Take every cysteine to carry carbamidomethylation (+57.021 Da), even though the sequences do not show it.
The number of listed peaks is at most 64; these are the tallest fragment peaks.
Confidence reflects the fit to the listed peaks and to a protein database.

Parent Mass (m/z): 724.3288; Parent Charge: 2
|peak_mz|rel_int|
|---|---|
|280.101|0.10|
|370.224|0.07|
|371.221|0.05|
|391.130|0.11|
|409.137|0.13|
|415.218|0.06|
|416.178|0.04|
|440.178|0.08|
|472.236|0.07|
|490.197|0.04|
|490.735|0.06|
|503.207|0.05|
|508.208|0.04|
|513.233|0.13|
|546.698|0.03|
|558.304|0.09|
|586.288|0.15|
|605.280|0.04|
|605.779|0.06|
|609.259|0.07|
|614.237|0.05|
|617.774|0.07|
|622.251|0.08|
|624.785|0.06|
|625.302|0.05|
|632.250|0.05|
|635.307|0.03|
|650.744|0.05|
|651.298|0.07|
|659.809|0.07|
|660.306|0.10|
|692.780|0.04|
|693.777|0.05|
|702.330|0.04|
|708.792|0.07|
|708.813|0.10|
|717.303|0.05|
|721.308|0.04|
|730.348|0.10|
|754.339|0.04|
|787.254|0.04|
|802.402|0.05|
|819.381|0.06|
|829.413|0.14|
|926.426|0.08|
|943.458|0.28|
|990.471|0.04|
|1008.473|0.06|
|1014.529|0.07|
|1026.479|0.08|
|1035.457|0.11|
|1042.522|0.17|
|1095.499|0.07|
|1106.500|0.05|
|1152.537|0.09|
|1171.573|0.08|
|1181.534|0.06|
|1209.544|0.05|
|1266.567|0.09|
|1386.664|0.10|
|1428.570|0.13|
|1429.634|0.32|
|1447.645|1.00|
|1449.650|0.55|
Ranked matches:
* YGSGGGSKGGSISGGGY | fairly confident
Modified residues: none
Error: +3.8 ppm
Intensity explained: 27%
Backbone bonds with an ion: 7 of 16
Protein: Keratin, type II cytoskeletal 2 epidermal (KRT2, P35908)
Location: 573-589
Protein's organism: Homo sapiens
Precursor neutral mass: 1446.643 Da
Stretches of unproven order: Y1-G5, G6-K8, G9-I12
Peaks accounted for:
ion	m/z
p	1447.645
b16	1266.567
b14	1152.537
y12	1026.479
y5	440.178
b13	1095.499
b12	1008.473
y15-NH3^2	605.779
b16-H2O^2	624.785
b15	1209.544
b12-H2O	990.471
y9	754.339
b15^2	605.280

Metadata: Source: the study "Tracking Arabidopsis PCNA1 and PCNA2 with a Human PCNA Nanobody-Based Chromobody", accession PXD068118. Derived from Arabidopsis thaliana. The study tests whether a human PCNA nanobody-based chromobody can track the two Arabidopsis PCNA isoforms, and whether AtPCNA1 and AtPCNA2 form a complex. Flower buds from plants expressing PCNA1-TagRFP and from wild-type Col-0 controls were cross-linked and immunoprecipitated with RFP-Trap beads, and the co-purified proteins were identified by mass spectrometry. The sample: material: flower buds; genotype: pPCNA1-PCNA1-TagRFP expressing; treatment: pull-down with RFP-Trap; extract: formaldehyde cross-linked RFP-Trap immunoprecipitate. Proteins were digested with trypsin. Source instrument: timsTOF Pro 2.